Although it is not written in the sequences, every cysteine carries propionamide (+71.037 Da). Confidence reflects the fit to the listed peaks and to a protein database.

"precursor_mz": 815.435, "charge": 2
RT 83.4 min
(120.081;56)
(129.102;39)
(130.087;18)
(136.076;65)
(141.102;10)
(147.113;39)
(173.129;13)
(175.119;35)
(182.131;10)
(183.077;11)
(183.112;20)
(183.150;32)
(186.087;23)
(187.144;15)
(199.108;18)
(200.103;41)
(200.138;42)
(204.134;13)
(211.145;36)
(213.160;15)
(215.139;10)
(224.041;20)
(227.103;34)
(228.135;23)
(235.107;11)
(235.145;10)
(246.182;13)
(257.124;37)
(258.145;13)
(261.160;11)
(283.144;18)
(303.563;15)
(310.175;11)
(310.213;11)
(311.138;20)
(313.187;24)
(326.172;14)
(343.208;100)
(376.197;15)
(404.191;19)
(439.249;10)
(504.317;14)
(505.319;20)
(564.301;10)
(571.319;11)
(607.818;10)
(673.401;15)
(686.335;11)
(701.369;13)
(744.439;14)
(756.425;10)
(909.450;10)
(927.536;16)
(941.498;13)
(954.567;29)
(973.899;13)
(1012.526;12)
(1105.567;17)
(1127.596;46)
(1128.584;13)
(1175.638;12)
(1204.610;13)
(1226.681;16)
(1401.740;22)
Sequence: ANAFVAELKDLDPAR, confident, 99%
Calculated mass: 1628.8522 Da
Bonds covered: 9 of 14
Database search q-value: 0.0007
Organism: Bos taurus
Fragment assignments: 175.119 (y1 +R) | 343.208 (y3 +PA) | 571.319 (y5 +LD) | 686.335 (y6 +D) | 927.536 (y8 +LK) | 1127.596 (y10 +AE) | 564.301 (y10(2+)) | 1226.681 (y11 +V) | 186.087 (b2 +AN) | 257.124 (b3 +A) | 404.191 (b4 +F) | 376.197 (a4) | 326.172 (int(LDP)) | 120.081 (imm F)

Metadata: The specimen is from Bos taurus. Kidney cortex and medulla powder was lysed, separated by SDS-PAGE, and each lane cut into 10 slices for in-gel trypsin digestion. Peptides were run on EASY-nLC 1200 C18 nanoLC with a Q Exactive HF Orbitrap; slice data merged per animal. Experimental condition: strain: German Holstein; material: kidney cortex and medulla; medium: total mixed ration, 15% crude protein. Digestion of the proteins employed trypsin. The mass spectrometer used for acquisition was Q Exactive HF.